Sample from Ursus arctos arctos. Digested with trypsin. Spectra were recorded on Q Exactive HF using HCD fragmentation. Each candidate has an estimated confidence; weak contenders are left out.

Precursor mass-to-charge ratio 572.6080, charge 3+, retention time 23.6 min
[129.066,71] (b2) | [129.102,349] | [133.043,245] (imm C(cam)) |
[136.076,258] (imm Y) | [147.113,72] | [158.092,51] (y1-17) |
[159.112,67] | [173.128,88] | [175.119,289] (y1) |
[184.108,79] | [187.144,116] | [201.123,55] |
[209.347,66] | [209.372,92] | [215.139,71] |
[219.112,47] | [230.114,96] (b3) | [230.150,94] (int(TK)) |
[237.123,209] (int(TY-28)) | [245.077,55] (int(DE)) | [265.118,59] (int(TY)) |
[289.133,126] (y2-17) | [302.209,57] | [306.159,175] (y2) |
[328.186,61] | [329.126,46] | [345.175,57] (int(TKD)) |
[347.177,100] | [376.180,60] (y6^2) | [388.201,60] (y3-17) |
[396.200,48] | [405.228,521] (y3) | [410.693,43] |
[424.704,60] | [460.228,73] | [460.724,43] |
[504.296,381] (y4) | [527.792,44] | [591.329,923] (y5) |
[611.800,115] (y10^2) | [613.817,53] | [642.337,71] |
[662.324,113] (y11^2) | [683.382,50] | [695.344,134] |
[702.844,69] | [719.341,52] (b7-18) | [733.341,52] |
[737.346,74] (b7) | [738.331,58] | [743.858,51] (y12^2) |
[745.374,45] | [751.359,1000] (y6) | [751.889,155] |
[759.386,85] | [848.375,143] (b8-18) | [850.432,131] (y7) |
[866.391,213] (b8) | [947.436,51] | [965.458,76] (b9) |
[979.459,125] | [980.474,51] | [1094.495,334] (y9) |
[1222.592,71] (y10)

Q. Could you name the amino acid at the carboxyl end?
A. Arginine (R)

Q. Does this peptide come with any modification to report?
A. Yes, modified as follows: carbamidomethylation on C10.

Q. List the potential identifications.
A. AGTYTKDEVC[Carbamidomethyl]SVVMR
Assignment confidence: very high, 99%

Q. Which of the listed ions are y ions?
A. y1, y2, y3, y4, y5, y6, y7, y9, y10, y11 and y12.